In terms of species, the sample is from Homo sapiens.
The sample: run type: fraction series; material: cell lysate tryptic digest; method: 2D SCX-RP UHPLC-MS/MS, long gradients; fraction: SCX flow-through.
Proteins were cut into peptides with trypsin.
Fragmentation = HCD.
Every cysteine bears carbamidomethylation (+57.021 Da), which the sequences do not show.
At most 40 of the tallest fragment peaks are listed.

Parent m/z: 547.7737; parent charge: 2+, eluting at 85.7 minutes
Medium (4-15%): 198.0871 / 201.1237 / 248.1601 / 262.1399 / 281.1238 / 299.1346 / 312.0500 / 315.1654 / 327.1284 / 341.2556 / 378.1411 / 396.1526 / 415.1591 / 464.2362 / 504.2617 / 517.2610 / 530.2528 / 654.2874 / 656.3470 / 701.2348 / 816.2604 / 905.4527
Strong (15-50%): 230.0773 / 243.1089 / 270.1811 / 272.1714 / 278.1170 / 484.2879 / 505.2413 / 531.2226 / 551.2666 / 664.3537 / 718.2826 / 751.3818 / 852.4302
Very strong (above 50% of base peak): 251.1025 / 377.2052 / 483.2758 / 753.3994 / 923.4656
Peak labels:
y2	248.1601
y3	377.2052
y4	464.2362
y5	551.2666
y6	664.3537
y7	751.3818
y8	852.4302
y9	923.4656
b2	243.1089
y9-18	905.4527
b3-17	327.1284
Top candidate: [+43.0058]-QATSISSETK
Conf.: 99%
Precursor mass error: +7.0 ppm
Measured neutral mass: 1093.533 Da